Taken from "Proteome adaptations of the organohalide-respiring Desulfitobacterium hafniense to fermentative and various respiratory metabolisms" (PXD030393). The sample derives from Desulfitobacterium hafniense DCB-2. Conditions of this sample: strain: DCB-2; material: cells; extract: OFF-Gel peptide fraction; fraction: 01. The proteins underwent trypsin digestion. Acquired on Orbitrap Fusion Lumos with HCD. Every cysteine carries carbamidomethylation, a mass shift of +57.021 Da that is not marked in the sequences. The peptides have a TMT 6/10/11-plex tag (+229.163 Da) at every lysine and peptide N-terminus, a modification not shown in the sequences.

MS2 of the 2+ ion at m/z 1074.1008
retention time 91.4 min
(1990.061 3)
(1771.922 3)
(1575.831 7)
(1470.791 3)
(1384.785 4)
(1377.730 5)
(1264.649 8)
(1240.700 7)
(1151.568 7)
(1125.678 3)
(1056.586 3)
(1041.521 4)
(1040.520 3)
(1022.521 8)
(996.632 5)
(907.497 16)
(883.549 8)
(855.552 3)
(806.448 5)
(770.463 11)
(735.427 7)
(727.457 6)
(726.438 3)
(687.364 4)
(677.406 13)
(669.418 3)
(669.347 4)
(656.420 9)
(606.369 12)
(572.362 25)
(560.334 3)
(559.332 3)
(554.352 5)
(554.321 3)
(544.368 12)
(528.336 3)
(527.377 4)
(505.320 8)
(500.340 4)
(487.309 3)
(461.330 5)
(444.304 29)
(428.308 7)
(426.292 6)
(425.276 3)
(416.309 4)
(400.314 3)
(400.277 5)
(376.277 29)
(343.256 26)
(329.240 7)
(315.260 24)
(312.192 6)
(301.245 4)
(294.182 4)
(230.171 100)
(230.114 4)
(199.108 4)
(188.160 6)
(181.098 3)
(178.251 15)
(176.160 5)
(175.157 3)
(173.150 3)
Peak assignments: {"internal PT-H2O": 181.098, "internal PT": 199.108, "internal TQ": 230.114, "tag ion": 230.171, "internal PTL-H2O": 294.182, "internal PTL": 312.192, "a1": 315.260, "b1": 343.256, "y1": 376.277, "a2": 416.309, "internal PTLL": 425.276, "b2-H2O": 426.292, "b2": 444.304, "y2-H2O": 487.309, "y2": 505.320, "a3": 544.368, "internal PTLLE": 554.321, "b3-H2O": 554.352, "b3": 572.362, "y3": 606.369, "internal PTLLED": 669.347, "b4": 669.418, "y4": 677.406, "b5": 770.463, "y5": 806.448, "a6": 855.552, "b6": 883.549, "y6": 907.497, "b7": 996.632, "y7": 1022.521, "b8": 1125.678, "y8": 1151.568, "b9": 1240.700, "y9": 1264.649, "y10": 1377.730, "b11": 1470.791, "y12": 1575.831, "b14": 1771.922}
Call: ITQPTLLEDTEATEK (very strong, 99%)
Formula: C88[13C]8H161N19[15N]2O33; Monoisotopic mass: 2146.1775 Da; Mass error: +4.5 ppm; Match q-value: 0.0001; Source protein: Metal dependent phosphohydrolase (Dhaf_4279, B8FUL4); Observed mass: 2146.187 Da; Order taken from the database: none